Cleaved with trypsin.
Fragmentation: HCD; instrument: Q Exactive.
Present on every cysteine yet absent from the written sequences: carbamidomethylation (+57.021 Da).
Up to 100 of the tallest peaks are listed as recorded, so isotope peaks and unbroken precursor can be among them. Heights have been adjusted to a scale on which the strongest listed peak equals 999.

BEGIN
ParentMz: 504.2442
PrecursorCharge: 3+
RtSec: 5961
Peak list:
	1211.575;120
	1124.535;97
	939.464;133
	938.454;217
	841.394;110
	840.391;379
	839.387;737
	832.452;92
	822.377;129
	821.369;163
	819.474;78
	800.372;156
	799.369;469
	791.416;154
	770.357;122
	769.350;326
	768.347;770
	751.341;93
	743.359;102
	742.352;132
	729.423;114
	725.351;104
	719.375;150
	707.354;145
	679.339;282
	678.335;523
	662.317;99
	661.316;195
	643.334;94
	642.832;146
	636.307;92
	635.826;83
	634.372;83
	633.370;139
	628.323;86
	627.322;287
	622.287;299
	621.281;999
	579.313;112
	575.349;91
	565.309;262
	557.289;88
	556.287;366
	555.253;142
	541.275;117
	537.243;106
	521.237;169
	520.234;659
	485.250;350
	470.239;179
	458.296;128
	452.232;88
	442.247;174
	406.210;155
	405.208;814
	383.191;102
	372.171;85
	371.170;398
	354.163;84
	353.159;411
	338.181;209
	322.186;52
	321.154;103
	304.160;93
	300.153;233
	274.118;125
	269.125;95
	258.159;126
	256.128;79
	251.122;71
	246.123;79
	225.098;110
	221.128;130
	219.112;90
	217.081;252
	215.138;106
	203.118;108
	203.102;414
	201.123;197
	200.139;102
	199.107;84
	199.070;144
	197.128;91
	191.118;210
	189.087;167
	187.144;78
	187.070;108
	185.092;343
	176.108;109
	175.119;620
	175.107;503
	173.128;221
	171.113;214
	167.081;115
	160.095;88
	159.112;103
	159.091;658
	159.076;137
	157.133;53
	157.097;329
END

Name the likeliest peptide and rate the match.
TTPSWVAFTESER, confident

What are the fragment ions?
W immonium 159.091, W immonium+i 160.095, a2 175.107, y1 175.119, b2-H2O 185.092, b2 203.102, b3 300.153, y2 304.160, int PSW-H2O 353.159, int PSW-H2O+i 354.163, int PSW 371.170, int PSW+i 372.171, int PSWV 470.239, y4 520.234, y4+i 521.237, int PSWVA 541.275, b5-H2O 555.253, y5 621.281, y5+i 622.287, y6 768.347, y6+i 769.350, y6+2i 770.357, y7-H2O 821.369, y7-H2O+i 822.377, y7 839.387, y7+i 840.391, y7+2i 841.394, y8 938.454, y8+i 939.464, y9 1124.535, y10 1211.575

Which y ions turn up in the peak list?
y1, y2, y4, y5, y6, y7, y8, y9 and y10.